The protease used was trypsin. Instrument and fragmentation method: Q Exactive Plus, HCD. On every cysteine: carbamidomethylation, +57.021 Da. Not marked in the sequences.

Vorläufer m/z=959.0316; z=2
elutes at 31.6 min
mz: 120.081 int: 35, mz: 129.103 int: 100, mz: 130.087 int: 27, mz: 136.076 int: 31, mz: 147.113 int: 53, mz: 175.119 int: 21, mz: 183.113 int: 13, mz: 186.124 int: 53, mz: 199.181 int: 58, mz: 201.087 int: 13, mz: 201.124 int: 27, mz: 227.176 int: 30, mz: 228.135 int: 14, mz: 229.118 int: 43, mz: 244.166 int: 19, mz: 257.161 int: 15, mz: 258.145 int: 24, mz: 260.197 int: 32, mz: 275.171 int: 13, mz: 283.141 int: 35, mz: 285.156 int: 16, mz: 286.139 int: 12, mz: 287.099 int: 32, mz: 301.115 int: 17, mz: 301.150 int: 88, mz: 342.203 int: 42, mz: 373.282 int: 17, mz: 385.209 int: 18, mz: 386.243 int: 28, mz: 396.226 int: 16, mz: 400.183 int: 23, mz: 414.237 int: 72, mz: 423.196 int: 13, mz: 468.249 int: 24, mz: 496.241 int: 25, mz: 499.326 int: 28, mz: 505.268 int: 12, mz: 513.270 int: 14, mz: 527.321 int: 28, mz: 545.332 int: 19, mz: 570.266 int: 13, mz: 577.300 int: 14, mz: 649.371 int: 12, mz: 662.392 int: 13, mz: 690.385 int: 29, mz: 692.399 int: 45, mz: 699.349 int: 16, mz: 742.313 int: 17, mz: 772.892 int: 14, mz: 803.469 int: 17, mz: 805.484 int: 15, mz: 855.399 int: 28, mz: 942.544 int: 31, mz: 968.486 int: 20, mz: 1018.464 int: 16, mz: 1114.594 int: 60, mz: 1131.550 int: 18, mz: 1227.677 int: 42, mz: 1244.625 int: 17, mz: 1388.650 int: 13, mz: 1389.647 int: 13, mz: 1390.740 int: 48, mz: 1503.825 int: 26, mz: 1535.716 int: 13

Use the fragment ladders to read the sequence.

The precursor ion at m/z 959.0316 carries charge 2+, so its neutral mass is 1916.049 Da.

y series, C-terminal end first, starting from the mass of water plus a proton (19.018):
y1 147.113: +128.095 = K
y2 260.197: +113.084 = L/I
y3 373.282: +113.085 = L/I
y5 545.332: +172.050 = a gap (could be D + G, in either order)
y6 692.399: +147.067 = F
y7 805.484: +113.085 = L/I
y8 942.544: +137.060 = H
y10 1114.594: +172.050 = a gap (could be D + G, in either order)
y11 1227.677: +113.083 = L/I
y12 1390.740: +163.063 = Y
y13 1503.825: +113.085 = L/I
Step from the final y ion to the whole peptide (MH+): 413.23 = an unread stretch

Reading from the N-terminal end, the b series starts at a proton (1.007):
b2 186.124: +185.117 = a gap (could be G + K, in either order)
b3 301.150: +115.026 = D
b4 414.237: +113.087 = L/I
b5 527.321: +113.084 = L/I
b6 690.385: +163.064 = Y
b7 803.469: +113.084 = L/I

What the steps support is [gap 185.117]DLLYL[gap 172.050]HLF[gap 172.050]LLK; they leave the rest open. L is written for L/I.

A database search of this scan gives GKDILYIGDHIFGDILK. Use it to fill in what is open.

- GK: calculated 185.116, observed 185.117
- GD: calculated 172.048, observed 172.050
- GD: calculated 172.048, observed 172.050
Its calculated mass is 1916.041 Da, and the precursor gives 1916.049.

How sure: 0.99
Labelled peaks:
147.113	y1
260.197	y2
373.282	y3
545.332	y5
692.399	y6
805.484	y7
942.544	y8
1114.594	y10
1227.677	y11
1390.740	y12
1503.825	y13
186.124	b2
301.150	b3
414.237	b4
527.321	b5
690.385	b6
803.469	b7
772.892	b14^2
129.103	y1-H2O
130.087	y1-NH3
283.141	b3-H2O
396.226	b4-H2O
386.243	a4
499.326	a5
662.392	a6
201.124	internal-DI-CO
229.118	internal-DI
286.139	internal-IGD
423.196	internal-IGDH
505.268	internal-DILY
120.081	immonium F
136.076	immonium Y
Another precursor seems to contribute: LLDGNLLDGQAEVFGSDDDHIQFVQK/3 at m/z 958.48, with b2 227.176, y2 275.171, b3 342.203, b5 513.270, y5 649.371, y12 1388.650, y13 1535.716